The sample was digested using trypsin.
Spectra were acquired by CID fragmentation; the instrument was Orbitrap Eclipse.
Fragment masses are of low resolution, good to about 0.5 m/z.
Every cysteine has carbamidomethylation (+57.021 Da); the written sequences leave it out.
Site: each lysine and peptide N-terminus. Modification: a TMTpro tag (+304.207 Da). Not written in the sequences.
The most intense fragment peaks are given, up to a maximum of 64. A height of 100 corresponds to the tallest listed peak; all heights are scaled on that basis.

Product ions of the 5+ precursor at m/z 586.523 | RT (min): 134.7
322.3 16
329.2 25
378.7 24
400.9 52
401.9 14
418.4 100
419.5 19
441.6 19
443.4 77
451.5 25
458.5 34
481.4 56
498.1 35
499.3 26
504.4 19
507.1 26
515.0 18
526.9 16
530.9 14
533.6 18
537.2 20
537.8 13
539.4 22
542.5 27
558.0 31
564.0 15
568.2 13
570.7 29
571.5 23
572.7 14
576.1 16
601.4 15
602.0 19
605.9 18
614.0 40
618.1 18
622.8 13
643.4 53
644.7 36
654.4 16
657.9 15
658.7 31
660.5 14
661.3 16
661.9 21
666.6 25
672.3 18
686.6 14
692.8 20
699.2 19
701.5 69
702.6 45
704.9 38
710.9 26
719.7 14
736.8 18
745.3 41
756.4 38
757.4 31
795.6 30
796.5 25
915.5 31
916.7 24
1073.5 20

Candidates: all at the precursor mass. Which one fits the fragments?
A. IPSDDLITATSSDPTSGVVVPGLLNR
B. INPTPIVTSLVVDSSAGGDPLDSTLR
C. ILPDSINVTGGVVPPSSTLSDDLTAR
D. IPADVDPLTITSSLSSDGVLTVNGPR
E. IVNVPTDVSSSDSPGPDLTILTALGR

D, that is, IPADVDPLTITSSLSSDGVLTVNGPR. Matches (b and y ions) = 8 for A, 5 for B, 3 for C, 16 for D and 3 for E.

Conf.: very high, 99%
Fragment annotation: b1+ at 418.4 | y4+ at 443.4 | b4+ or y14++ at 701.5 | y6+ at 643.4 | y15++ at 745.3 | y7+ at 756.4 | y11++ at 558.0 | b6+ at 915.5 | y16++ at 795.6 | y5+ at 542.5 | y3+ at 329.2 | b1+ M+1 at 419.5 | y6++ at 322.3 | y12++ at 601.4 | y13++ at 657.9